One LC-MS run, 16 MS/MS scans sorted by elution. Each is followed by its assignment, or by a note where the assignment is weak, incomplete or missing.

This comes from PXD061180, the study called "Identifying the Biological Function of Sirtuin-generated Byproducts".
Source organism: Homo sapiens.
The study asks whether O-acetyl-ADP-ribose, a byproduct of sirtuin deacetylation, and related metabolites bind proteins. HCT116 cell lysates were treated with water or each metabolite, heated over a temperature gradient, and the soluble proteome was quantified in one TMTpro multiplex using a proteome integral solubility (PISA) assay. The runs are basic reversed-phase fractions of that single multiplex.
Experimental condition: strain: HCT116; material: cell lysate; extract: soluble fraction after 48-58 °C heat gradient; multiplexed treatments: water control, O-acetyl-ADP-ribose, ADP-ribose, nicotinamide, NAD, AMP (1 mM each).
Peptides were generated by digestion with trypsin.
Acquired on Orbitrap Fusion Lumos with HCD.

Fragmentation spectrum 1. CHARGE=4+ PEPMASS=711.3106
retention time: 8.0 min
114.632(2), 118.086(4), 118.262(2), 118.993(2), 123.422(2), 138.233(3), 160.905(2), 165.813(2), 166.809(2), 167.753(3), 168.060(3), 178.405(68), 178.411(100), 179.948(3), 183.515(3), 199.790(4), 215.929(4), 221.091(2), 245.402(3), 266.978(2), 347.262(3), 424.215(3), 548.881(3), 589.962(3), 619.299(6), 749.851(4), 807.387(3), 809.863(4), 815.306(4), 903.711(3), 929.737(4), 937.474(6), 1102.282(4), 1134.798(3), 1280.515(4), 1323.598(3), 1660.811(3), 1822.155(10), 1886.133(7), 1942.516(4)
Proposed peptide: unassigned

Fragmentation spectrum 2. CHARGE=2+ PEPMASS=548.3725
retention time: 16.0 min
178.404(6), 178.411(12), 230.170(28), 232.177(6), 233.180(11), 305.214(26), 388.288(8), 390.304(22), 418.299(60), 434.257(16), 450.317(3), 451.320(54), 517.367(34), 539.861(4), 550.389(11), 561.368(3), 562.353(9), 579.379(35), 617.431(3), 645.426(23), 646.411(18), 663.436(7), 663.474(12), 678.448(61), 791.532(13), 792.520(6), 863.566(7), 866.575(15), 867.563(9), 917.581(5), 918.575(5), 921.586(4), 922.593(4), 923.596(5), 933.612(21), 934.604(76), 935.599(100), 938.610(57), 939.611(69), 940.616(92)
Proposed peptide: unassigned

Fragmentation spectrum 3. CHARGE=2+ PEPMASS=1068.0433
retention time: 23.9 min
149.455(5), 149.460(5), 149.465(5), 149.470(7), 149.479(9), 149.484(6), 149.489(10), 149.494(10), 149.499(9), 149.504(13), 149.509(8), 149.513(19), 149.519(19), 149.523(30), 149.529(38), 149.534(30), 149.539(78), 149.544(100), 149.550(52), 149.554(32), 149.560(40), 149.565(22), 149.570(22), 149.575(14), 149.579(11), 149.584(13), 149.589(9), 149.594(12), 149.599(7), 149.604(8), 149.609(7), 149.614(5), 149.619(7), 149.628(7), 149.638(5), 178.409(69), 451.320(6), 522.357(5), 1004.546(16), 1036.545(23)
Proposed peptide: no peptide assigned

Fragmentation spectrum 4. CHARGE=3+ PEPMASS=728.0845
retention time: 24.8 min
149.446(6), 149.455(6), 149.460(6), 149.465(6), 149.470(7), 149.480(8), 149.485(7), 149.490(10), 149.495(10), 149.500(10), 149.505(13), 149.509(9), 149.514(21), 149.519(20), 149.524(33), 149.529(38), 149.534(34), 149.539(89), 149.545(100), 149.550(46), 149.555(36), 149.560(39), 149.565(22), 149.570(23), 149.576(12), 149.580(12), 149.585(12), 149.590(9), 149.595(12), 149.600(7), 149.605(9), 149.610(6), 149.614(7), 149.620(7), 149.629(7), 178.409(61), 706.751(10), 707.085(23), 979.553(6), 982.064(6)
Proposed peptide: not identified

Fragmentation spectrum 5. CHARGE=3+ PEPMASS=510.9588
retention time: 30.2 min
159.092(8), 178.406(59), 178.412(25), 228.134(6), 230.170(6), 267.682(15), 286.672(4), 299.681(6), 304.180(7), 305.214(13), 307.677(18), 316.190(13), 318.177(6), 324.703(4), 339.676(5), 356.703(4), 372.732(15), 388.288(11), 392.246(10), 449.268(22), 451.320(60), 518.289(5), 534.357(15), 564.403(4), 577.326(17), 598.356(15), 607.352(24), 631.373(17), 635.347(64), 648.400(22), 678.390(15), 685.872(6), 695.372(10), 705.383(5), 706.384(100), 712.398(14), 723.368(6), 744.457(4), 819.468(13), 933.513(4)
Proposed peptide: (+304.21)-SGWALNM(+15.99)K(+304.21), probability 0.99
Calculated mass: 1529.8521 Da; Bond coverage: 7 of 7; Protein match: Tyrosine-protein kinase CSK (CSK, P41240)
Marked peaks: 706.384 (b4), 635.347 (b3), 451.320 (y1), 607.352 (a3), 648.400 (y3-CH4SO), 449.268 (b2), 598.356 (y2), 534.357 (y2-CH4SO), 678.390 (a4), 267.682 (y2-CH4SO++), 712.398 (y3), 819.468 (b5), 305.214 (tag ion), 695.372 (y3-NH3), 392.246 (b1), 159.092 (imm(W)), 299.681 (y2++), 228.134 (int. LN), 356.703 (y3++), 933.513 (b6), 324.703 (y3-CH4SO++)

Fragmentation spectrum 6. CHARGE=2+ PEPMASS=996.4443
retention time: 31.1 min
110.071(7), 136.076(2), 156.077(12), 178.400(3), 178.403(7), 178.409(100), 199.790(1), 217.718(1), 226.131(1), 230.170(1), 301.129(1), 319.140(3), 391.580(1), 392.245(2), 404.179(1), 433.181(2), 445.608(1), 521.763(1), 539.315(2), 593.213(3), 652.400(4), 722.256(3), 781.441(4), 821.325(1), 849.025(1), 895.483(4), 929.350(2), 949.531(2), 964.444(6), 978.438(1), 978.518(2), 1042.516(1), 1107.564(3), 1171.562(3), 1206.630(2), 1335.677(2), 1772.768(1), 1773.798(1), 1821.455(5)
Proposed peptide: no confident match

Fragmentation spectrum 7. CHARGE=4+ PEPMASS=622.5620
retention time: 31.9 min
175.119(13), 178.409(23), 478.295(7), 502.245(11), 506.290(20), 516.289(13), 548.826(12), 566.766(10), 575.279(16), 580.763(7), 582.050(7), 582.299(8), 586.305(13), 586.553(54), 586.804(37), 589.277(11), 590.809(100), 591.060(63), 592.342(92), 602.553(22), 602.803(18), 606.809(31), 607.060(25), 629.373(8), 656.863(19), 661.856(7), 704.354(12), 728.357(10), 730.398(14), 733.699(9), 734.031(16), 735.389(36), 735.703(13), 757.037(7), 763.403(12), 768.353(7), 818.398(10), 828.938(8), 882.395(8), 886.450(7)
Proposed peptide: no confident match

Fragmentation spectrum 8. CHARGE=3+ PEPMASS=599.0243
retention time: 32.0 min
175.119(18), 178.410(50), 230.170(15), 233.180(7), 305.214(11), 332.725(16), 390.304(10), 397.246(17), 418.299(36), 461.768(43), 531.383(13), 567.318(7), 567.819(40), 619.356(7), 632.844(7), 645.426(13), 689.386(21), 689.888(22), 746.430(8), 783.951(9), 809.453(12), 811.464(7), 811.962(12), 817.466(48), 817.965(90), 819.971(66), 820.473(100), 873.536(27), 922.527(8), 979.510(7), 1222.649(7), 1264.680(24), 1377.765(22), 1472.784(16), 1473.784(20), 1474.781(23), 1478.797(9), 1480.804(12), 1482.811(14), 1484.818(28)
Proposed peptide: none found

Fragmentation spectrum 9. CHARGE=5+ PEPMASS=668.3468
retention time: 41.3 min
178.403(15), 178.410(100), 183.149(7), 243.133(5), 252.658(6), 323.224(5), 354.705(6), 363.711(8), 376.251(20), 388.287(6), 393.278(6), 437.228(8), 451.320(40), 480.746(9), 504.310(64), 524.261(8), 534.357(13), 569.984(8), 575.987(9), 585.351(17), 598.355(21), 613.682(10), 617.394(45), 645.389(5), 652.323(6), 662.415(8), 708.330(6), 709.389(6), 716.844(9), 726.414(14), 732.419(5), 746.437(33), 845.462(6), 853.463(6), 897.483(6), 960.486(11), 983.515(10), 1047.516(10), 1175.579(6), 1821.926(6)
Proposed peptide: (+304.21)-AQLEPLQQHLQDSQQEISSM(+15.99)QM(+15.99)K(+304.21), probability 0.99
Calculated mass: 3336.6939 Da; Bond coverage: 11 of 22; Protein match: Epidermal growth factor receptor substrate 15 (EPS15, P42566)
Marked peaks: 504.310 (b2), 617.394 (b3), 451.320 (y1), 746.437 (b4), 598.355 (y2), 376.251 (b1), 726.414 (y3), 534.357 (y2-CH4SO), 960.486 (y5), 1047.516 (y6), 983.515 (y6-CH4SO), 480.746 (y5++), 437.228 (y4++), 363.711 (y3++), 524.261 (y6++), 662.415 (y3-CH4SO), 853.463 (b12++), 709.389 (y3-NH3), 243.133 (int. LE)

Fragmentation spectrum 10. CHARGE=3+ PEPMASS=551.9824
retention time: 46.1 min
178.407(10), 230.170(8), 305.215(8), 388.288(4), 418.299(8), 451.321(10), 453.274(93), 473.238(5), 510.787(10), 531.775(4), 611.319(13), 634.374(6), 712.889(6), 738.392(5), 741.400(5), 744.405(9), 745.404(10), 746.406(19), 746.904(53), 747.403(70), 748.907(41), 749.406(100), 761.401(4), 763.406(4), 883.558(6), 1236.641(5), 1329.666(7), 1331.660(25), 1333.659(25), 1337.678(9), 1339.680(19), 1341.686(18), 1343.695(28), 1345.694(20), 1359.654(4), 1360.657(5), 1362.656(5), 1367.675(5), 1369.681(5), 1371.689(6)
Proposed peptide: (+304.21)-LSEEQGSAPK(+304.21), probability 0.40
Marked peaks: 745.404 (b4-H2O), 451.321 (y1), 510.787 (y7++), 305.215 (tag ion), 418.299 (b1), 634.374 (b3), 1236.641 (y9)

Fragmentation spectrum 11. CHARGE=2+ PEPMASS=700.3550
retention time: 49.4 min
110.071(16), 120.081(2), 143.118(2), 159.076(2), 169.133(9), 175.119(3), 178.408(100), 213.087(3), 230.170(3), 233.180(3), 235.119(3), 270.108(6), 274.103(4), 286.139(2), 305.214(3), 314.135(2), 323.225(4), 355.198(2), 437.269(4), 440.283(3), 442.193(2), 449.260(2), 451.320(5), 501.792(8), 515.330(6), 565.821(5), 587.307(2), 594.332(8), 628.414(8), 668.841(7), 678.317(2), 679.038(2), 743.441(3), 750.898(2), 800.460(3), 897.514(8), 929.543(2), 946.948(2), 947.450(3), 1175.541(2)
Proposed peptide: no peptide assigned

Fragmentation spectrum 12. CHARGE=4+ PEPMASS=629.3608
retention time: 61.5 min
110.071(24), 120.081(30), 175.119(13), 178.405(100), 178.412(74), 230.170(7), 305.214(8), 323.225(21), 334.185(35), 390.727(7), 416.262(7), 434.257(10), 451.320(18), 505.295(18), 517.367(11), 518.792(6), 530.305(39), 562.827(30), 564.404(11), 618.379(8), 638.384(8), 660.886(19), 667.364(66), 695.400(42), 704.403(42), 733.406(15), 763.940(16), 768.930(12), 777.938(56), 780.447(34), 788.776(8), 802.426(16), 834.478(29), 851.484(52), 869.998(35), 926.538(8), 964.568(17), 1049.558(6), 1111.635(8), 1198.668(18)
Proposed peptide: no reliable match

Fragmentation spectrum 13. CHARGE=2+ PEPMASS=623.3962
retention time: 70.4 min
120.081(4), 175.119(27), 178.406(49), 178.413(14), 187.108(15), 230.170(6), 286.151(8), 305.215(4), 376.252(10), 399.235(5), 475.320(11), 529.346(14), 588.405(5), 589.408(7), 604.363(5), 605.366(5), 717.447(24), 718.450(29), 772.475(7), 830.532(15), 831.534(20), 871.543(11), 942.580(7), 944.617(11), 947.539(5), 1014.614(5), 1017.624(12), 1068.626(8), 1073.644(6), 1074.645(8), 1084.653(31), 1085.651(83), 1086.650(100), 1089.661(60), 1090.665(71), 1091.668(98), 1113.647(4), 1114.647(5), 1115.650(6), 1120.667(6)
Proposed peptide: (+304.21)-AVLELLQR, probability 0.85
Calculated mass: 1244.7777 Da; Bond coverage: 6 of 7
Marked peaks: 175.119 (y1), 717.447 (b4), 830.532 (b5), 529.346 (y4), 475.320 (b2), 376.252 (b1), 286.151 (y2-NH3), 588.405 (b3), 399.235 (y3-NH3), 305.215 (tag ion)

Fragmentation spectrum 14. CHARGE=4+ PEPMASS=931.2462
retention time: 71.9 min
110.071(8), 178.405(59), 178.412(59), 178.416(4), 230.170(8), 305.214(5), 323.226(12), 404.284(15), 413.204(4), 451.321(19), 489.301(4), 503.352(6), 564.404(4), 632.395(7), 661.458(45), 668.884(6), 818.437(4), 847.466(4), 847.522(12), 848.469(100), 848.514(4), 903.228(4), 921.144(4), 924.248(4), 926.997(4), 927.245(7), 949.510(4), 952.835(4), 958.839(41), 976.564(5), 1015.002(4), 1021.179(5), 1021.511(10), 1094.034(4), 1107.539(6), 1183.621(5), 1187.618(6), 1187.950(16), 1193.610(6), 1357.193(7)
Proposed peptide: no reliable match

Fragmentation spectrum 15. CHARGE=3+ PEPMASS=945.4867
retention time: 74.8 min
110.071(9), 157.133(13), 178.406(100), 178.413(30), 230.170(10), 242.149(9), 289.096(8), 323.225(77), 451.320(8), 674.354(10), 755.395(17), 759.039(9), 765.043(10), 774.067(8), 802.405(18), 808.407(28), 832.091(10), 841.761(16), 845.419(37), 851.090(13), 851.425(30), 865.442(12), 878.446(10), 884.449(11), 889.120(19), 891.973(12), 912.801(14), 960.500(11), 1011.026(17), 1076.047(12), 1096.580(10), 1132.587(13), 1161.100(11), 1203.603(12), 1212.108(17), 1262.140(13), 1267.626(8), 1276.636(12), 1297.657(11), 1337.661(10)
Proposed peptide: none found

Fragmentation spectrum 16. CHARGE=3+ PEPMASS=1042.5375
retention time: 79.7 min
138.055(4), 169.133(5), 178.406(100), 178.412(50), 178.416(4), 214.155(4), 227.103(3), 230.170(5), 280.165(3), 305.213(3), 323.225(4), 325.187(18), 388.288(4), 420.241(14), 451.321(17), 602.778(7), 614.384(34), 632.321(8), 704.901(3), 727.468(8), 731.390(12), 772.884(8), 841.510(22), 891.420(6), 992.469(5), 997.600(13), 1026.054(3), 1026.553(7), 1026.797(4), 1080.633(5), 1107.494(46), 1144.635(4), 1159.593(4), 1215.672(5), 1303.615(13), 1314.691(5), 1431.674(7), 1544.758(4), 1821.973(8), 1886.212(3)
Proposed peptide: none found